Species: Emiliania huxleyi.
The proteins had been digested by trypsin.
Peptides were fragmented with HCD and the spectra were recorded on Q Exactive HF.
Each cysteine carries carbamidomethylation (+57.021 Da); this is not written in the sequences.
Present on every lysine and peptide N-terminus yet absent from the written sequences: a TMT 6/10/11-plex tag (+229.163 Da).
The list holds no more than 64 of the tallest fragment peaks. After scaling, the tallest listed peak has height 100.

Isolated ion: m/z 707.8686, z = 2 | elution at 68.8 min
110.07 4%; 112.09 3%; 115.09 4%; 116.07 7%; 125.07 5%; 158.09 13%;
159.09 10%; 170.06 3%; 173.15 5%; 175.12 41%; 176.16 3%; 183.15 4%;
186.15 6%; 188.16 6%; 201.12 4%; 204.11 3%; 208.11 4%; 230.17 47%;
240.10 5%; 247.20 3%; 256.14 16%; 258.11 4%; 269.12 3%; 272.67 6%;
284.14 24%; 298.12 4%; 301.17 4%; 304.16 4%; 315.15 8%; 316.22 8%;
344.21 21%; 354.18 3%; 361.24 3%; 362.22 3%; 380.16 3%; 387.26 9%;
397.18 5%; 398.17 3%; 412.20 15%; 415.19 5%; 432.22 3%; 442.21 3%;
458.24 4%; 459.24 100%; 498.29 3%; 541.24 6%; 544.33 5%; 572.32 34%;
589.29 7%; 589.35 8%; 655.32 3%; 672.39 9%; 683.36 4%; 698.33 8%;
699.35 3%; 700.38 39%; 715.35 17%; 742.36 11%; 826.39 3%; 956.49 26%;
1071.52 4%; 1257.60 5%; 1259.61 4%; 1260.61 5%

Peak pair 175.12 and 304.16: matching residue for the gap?
The gap amounts to 129.04; the matching residue is glutamate (E) at residue mass 129.04.

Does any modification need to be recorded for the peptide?
No, nothing to report.

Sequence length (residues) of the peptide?
It contains 9 residues.

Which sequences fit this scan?
NDIQPWQER
Confidence: 0.99

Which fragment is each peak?
b2 = 459.24 | cleaved tag = 230.17 | y1 = 175.12 | b4 = 700.38 | b3 = 572.32 | y7 = 956.49 | int. PW = 284.14 | b1 = 344.21 | y5 = 715.35 | int. PW-CO = 256.14 | int. QPW = 412.20 | y1-NH3 = 158.09 | Imm-W = 159.09 | a4 = 672.39 | y5-NH3 = 698.33 | a1 = 316.22 | int. WQ = 315.15 | int. PWQE = 541.24 | a3 = 544.33 | y3-NH3 = 415.19 | int. QE-H2O = 240.10 | y8 = 1071.52 | int. QE = 258.11 | b4-NH3 = 683.36 | y2 = 304.16 | b2-NH3 = 442.21 | y6-NH3 = 826.39 | Imm-R-NH3 = 112.09 | y3 = 432.22 | p-NH3++ = 699.35

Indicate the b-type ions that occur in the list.
b1, b2, b3 and b4.